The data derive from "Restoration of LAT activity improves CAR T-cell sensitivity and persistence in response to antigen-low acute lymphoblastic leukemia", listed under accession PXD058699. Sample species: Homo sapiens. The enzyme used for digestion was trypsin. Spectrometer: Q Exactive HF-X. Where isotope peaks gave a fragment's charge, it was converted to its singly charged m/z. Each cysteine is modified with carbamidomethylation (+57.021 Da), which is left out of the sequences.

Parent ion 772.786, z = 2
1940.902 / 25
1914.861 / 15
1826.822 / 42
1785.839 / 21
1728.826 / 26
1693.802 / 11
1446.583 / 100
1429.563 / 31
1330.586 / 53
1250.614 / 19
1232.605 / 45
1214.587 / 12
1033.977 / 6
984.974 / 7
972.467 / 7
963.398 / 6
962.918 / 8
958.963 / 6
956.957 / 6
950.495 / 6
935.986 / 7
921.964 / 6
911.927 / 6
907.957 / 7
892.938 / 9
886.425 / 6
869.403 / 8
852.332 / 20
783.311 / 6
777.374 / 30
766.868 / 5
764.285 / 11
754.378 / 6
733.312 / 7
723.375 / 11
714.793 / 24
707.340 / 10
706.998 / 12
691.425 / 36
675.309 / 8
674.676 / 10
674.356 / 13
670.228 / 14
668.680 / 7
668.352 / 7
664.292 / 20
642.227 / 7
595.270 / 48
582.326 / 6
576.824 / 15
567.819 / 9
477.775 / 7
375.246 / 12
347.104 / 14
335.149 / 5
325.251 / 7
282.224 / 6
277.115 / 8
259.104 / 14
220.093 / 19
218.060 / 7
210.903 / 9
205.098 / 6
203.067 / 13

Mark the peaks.
b2 = 218.060 | y2 = 335.149 | b3 = 347.104 | y4 = 595.270 | y5-98 = 664.292 | b6 = 670.228 | precursor-17^2+ = 764.285 | y6-98 = 777.374 | b7 = 783.311 | b8-98 = 852.332

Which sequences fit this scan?
CGEEGHLS(+79.97)PYCR [very high]

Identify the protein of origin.
Zinc finger CCHC domain-containing protein 3 (ZCCHC3, Q9NUD5), residues 356 to 367.

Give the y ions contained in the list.
y2 and y4.

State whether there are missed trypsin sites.
Count: 0.